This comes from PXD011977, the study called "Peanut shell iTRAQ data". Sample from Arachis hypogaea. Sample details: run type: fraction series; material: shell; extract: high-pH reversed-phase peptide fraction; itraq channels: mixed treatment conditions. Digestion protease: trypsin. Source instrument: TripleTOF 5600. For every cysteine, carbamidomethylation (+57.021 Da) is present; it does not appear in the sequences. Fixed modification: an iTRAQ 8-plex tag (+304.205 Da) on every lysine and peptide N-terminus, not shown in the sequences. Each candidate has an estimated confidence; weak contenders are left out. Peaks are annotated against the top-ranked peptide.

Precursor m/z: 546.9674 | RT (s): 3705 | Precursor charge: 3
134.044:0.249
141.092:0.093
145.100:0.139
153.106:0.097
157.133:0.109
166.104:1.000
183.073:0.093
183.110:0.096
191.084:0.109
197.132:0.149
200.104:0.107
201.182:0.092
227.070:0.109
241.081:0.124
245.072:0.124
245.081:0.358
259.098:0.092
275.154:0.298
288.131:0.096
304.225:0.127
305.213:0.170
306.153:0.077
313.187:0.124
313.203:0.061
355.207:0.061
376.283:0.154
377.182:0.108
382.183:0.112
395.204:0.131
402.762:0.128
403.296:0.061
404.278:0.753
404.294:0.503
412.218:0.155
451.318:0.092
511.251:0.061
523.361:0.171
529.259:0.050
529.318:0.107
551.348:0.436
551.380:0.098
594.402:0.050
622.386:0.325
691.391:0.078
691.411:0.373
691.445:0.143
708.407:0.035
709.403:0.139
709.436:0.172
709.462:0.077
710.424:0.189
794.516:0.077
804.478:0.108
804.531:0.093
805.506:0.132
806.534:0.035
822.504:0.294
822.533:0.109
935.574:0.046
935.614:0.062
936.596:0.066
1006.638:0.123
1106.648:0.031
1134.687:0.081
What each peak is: 134.04 is y1 | 404.28 is b1 | 551.35 is b2 | 622.39 is b3 | 822.50 is b5 | 935.57 is b6 | 1006.64 is b7 | 1134.69 is b8 | 245.08 is y2-H2O | 691.41 is b4-H2O | 804.48 is b5-H2O | 376.28 is a1 | 523.36 is a2 | 594.40 is a3 | 313.19 is internal IAQ | 305.21 is tag ion
Rank 1: VFASIIAQLEED (confidence 99%)
Chemical formula: C67[13C]7H119N16[15N]O24 | Calculated monoisotopic mass: 1637.8819 Da | Matched intensity: 38% | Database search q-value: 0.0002 | Source protein: Acetylornithine deacetylase (Ahy_B05g079769, A0A444ZAW8) | Protein positions: 425-436 | Species: Arachis hypogaea | Precursor neutral mass: 1637.880 Da